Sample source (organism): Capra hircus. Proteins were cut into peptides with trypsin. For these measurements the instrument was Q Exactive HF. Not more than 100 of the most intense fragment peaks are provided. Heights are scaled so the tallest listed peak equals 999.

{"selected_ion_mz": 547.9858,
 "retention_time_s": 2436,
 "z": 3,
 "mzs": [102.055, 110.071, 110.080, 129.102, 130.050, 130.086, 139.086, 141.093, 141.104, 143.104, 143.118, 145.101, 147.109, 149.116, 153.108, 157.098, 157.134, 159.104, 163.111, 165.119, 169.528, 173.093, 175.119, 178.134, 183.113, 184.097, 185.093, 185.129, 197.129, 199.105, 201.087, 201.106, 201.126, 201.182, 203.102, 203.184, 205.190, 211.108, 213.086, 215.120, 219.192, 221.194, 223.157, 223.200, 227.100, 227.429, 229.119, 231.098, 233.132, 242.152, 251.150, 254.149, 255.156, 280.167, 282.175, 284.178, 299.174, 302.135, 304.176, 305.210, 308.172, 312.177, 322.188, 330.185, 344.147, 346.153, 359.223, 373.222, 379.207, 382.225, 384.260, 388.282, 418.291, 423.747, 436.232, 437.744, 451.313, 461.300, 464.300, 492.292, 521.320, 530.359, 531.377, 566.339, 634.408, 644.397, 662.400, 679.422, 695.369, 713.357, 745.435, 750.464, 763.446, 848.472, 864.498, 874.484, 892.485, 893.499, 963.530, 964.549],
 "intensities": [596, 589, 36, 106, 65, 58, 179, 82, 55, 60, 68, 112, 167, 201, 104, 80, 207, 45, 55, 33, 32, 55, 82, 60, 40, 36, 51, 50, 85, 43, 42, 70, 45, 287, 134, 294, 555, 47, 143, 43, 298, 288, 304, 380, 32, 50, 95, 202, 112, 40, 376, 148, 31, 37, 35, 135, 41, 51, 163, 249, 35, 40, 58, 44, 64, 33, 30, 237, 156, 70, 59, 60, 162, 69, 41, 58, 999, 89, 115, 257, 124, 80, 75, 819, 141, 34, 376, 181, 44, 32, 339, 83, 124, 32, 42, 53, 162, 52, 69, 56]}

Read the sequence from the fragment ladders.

With a charge of 3+, the precursor at m/z 547.9858 amounts to 1640.936 Da as a neutral molecule.

y series from the C-terminal end, starting value H2O + H+ (19.018):
y1 451.313: +432.295 = K(+304.21)
y2 566.339: +115.026 = D
y3 679.422: +113.083 = L/I
y4 750.464: +71.042 = A
Last y ion to whole peptide (MH+): 891.48 = an unread stretch

With a proton (1.007) as the starting point, the b ladder from the N-terminus reads:
b2 251.150: +250.143 = a gap that could be H + L/I
b3 322.188: +71.038 = A
b4 379.207: +57.019 = G
b5 492.292: +113.085 = L/I
b7 662.400: +170.108 = a gap that could be A + V, or G + L/I
b8 763.446: +101.046 = T
b9 892.485: +129.039 = E
b10 963.530: +71.045 = A
From the last b ion to the whole peptide (MH+, less water): 660.40 = an unread stretch

From these steps alone: <gap 250.143>AGL<gap 170.108>TEALDK[+304.2054]. Each L may be isoleucine.

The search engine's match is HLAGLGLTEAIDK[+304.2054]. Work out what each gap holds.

Gap 250.143 -> HL (250.143)
Gap 170.108 -> GL (170.106)
The whole peptide comes to 1640.940 Da, against 1640.936 measured.

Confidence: 99%
Interpreted peaks:
102.055  immonium E
110.071  immonium H
157.134  internal LA-28
173.093  internal EA-28
185.129  internal LA
201.087  internal EA
203.102  internal TE-28
213.086  internal TE-18
223.157  a2
229.119  internal ID
231.098  internal TE
251.150  b2
302.135  internal TEA
304.176  b3-18
305.210  cleaved tag
322.188  b3
373.222  b8-18(2+)
379.207  b4
382.225  b8(2+)
437.744  b9-18(2+)
451.313  y1
464.300  a5
492.292  b5
566.339  y2
644.397  b7-18
662.400  b7
679.422  y3
745.435  b8-18
750.464  y4
763.446  b8
874.484  b9-18
892.485  b9
963.530  b10